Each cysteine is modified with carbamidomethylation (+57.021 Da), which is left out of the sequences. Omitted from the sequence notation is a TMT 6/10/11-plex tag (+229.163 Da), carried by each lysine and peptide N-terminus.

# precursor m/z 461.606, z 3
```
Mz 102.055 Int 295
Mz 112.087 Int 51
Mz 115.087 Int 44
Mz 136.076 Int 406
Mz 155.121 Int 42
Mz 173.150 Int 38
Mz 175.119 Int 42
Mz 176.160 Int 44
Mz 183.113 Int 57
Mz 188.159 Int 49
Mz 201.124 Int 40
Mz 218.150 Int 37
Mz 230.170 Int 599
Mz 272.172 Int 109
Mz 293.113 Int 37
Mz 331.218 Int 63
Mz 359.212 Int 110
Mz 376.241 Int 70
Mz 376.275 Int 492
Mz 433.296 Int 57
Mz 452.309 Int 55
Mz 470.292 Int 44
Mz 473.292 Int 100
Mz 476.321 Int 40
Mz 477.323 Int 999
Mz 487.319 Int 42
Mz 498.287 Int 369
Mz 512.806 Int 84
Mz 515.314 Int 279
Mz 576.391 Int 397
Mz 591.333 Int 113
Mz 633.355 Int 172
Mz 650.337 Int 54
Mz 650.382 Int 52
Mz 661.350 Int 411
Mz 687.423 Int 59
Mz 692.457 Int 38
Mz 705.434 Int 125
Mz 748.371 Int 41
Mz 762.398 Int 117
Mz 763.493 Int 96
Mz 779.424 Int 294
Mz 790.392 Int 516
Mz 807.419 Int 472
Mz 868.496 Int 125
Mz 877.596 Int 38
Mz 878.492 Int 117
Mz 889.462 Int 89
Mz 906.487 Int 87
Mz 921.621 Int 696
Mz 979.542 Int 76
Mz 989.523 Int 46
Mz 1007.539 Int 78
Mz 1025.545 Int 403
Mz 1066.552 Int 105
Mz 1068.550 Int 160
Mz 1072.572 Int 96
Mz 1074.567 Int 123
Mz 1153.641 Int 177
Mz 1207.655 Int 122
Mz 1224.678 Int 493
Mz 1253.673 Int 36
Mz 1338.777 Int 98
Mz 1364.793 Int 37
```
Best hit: ERYEVTK
Probability correct: 99%
Formula: C56[13C]8H105N13[15N]2O18; Calculated mass: 1381.7971 Da; Matched intensity: 63%; Bonds covered: 6 of 6; Order not fixed by the main ion series: none
Annotated peaks: 477.32 = y2; 230.17 = tag ion; 790.39 = b4-NH3; 376.28 = y1; 807.42 = b4; 661.35 = b3-NH3; 136.08 = imm(Y); 576.39 = y3; 498.29 = b2-NH3; 102.06 = imm(E); 779.42 = a4; 515.31 = b2; 868.50 = y5; 705.43 = y4; 878.49 = a5; 359.21 = b1; 889.46 = b5-NH3; 906.49 = b5; 512.81 = y6^2; 1007.54 = b6; 979.54 = a6; 331.22 = a1; 687.42 = y4-H2O; 183.11 = internal-VT-H2O; 650.38 = a3; 112.09 = imm(R-NH3); 989.52 = b6-H2O; 487.32 = a2; 201.12 = internal-VT; 293.11 = internal-YE

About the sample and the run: The sample was prepared from Staphylococcus aureus. Conditions of this sample: tmt mix: ticagrelor doses and temperatures (2D thermal proteome profiling). The proteins underwent trypsin digestion. Instrument = Q Exactive.